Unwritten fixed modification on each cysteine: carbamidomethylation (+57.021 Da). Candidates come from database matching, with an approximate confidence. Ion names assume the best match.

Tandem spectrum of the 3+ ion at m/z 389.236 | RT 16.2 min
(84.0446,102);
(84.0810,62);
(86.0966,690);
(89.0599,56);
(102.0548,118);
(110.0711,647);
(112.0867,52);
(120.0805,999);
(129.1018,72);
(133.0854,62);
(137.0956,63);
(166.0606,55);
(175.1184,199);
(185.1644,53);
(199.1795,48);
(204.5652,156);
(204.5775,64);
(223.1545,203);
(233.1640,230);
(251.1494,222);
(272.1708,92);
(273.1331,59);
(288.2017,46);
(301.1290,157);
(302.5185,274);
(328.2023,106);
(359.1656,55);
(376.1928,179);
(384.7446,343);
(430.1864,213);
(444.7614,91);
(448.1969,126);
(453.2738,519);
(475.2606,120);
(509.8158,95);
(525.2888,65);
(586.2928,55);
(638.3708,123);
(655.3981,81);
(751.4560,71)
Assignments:
immonium F 120.0805
immonium L/I 86.0966
immonium H 110.0711
y(7)++ 453.2738
y(6)++ 384.7446
y(7)+++ 302.5185
a(2) 233.1640
internal LH 251.1494
internal LH-CO 223.1545
y(1) 175.1184
y(5)-NH3 638.3708
y(5)++ 328.2023
y(8)++ 509.8158
y(2) 272.1708
y(7)-NH3++ 444.7614
y(5) 655.3981
y(6)-NH3 751.4560
y(4)-NH3 525.2888
immonium R-NH3 112.0867
Peptide candidates:
  FLHLLNRPR - 99%
Theoretical neutral mass: 1164.6880 Da
Bond coverage: 6 of 8
Source protein: von Willebrand factor A domain-containing protein 8 (Vwa8, Q8CC88)
Organism: Mus musculus

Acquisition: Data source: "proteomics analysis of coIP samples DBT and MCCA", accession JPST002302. This sample is of Mus musculus origin. Sample conditions: treatment: anti-DBT antibody pull-down. Proteins were proteolysed with trypsin. Measured on Q Exactive (HCD).